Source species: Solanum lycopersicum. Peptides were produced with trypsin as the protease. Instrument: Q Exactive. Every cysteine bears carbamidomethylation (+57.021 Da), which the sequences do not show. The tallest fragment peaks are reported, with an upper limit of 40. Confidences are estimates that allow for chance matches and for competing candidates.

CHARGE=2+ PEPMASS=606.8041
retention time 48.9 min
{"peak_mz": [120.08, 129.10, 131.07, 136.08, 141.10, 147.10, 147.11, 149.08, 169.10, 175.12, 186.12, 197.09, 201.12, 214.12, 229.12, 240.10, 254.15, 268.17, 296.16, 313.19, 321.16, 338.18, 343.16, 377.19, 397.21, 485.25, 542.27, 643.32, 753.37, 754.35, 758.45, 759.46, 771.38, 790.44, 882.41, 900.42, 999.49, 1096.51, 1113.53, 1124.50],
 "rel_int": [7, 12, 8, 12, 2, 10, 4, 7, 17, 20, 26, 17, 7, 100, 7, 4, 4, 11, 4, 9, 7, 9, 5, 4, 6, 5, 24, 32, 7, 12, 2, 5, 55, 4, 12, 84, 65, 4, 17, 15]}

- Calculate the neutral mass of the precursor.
  M = (m/z − 1.00728) × 2 = 1211.594 Da.

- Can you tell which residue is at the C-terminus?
  R = arginine.

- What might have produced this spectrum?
  VNVEQTGFYR
Certainty: very high
Close rivals: none in contention

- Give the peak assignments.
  {"y1 +R": 175.12, "y2 +Y": 338.18, "y3 +F": 485.25, "y4 +G": 542.27, "y5 +T": 643.32, "y6 +Q": 771.38, "y7 +E": 900.42, "y8 +V": 999.49, "y9 +N": 1113.53, "b2 +VN": 214.12, "b3 +V": 313.19, "y2-NH3": 321.16, "y6-H2O": 753.37, "y6-NH3": 754.35, "y6-H2O^2": 377.19, "y7-H2O": 882.41, "y9-NH3": 1096.51, "b2-NH3": 197.09, "b3-NH3": 296.16, "a2": 186.12, "int VE-CO": 201.12, "int VE": 229.12, "int NVE": 343.16, "immonium F": 120.08, "immonium Y": 136.08}

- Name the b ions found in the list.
  b2 and b3.

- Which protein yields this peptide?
  Aminopeptidase (LOC101250430, A0A3Q7HMJ3), residues 534 to 543.

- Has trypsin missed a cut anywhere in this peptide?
  Count: 0.